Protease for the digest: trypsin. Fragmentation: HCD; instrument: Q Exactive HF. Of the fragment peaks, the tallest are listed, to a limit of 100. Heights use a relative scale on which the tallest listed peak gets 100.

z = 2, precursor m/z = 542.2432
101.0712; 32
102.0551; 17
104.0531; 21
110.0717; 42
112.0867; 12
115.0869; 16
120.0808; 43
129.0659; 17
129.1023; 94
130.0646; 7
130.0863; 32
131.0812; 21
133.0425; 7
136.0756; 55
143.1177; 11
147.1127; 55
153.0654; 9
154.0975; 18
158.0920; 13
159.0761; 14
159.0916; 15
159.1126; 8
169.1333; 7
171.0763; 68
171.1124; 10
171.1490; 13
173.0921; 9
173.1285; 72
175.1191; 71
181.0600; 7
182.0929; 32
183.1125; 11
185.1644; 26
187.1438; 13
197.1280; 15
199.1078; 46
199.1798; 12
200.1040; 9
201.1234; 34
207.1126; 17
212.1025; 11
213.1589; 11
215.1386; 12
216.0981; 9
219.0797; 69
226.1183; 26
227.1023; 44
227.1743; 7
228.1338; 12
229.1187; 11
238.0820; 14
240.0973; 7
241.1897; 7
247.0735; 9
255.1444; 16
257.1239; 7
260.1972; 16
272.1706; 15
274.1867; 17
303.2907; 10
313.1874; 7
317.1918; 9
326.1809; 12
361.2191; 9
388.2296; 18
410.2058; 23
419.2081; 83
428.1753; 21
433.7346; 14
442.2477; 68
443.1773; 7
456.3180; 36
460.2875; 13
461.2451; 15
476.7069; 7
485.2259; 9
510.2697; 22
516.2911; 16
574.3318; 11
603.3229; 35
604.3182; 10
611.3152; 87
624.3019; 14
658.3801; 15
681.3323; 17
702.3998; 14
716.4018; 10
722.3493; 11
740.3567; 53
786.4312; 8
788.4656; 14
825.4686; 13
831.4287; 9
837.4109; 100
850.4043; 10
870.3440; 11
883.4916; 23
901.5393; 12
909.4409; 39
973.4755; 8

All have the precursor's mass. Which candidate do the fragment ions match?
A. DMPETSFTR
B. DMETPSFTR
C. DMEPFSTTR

DMPETSFTR, candidate A. Count the b and y ions that match: 7 for A, 5 for B and 5 for C.

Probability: 0.99
Fragment assignments: 837.41 = y7; 611.32 = y5; 419.21 = y7²⁺; 175.12 = y1; 219.08 = a2; 740.36 = y6; 120.08 = imm(F); 410.21 = y7-H2O²⁺; 510.27 = y4; 104.05 = imm(M); 102.06 = imm(E); 158.09 = y1-NH3; 112.09 = imm(R-NH3); 722.35 = y6-H2O; 247.07 = b2
Further peaks fit a co-eluting peptide: SLPQSDPVLK [z=2] - 147.11 = y1; 201.12 = b2; 260.20 = y2; 456.32 = y4; 658.38 = y6; 786.43 = y7; 883.49 = y8